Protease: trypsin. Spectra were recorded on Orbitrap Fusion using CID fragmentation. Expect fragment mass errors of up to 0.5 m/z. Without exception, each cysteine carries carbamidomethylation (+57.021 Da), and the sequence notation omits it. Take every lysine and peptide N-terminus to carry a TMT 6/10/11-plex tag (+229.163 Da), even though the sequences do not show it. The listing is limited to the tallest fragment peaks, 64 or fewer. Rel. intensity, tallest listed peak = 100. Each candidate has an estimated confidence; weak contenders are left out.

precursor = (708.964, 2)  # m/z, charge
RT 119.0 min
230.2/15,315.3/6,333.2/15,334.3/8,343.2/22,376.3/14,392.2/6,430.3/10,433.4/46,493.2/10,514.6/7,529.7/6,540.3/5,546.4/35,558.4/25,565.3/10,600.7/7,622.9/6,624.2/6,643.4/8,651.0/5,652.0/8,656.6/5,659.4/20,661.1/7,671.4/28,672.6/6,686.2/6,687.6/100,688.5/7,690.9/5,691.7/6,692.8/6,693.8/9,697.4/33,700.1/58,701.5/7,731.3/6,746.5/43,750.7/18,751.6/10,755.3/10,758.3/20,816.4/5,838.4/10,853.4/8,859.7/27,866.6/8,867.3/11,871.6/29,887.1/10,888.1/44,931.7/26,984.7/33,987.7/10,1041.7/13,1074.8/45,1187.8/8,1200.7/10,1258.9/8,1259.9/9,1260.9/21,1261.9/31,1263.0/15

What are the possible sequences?
LSQLSLLGK, 0.99

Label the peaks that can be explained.
315.3,a1
343.2,b1
376.3,y1
430.3,b2
433.4,y2
540.3,b3-H2O
546.4,y3
558.4,b3
659.4,y4
671.4,b4
672.6,b4 isotope
700.1,parent-H2O++
746.5,y5
859.7,y6
871.6,b6
984.7,b7
987.7,y7
1041.7,b8
1074.8,y8

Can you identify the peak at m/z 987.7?
What appears at m/z 987.7 is y7, namely the last 7 residues (QLSLLGK), charge 1+.

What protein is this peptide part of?
Uncharacterized protein (PAPYR_2931, A0ABQ8UPF3), residues 448 to 456.